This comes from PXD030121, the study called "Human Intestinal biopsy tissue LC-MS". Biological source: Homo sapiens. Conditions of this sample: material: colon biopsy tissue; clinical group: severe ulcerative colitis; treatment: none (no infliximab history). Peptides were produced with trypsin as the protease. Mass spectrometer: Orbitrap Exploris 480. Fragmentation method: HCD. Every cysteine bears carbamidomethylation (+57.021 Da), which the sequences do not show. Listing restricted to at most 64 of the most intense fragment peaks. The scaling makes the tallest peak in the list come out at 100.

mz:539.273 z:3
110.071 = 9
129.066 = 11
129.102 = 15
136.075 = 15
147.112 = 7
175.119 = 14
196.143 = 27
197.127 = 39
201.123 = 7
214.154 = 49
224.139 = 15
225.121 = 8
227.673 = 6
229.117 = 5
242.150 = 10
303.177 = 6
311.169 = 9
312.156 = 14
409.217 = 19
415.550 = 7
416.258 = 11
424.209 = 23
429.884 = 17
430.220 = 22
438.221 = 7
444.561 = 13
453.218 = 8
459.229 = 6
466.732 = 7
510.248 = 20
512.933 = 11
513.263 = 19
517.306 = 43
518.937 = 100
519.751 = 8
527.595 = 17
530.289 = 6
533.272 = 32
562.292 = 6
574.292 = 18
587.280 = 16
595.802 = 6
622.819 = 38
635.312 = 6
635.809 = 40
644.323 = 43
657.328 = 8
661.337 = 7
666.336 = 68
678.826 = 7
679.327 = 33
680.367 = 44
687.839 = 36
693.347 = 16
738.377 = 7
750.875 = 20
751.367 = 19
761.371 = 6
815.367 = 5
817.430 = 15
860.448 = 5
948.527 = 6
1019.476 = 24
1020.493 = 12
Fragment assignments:
  175.12 y1
  303.18 y2
  416.26 y3
  517.31 y4
  680.37 y5
  817.43 y6
  409.22 y6++
  466.73 y7++
  1019.48 y8
  510.25 y8++
  595.80 y9++
  644.32 y10++
  429.88 y10+++
  687.84 y11++
  242.15 b2
  657.33 b11++
  587.28 y9-NH3++
  635.31 y10-H2O++
  635.81 y10-NH3++
  678.83 y11-H2O++
  679.33 y11-NH3++
  224.14 b2-H2O
  225.12 b2-NH3
  311.17 b3-H2O
  312.16 b3-NH3
  214.15 a2
  533.27 prec-H2O+++
  201.12 internal-IS
  110.07 immonium H
  136.08 immonium Y
  430.22 y10+++ 13C
Peptide call: QISPK(+43.01)SDHYTIQR
Confidence in the match: very likely, 85%
Other possibilities: -
Mods: carbamylation on K5
Formula: C69H110N22O23
Theoretical neutral mass: 1614.8114 Da
Backbone bonds with an ion: 11 of 12
Source protein: Palladin (PALLD, Q8WX93)
Position in protein: 1040-1052
Taxon: Homo sapiens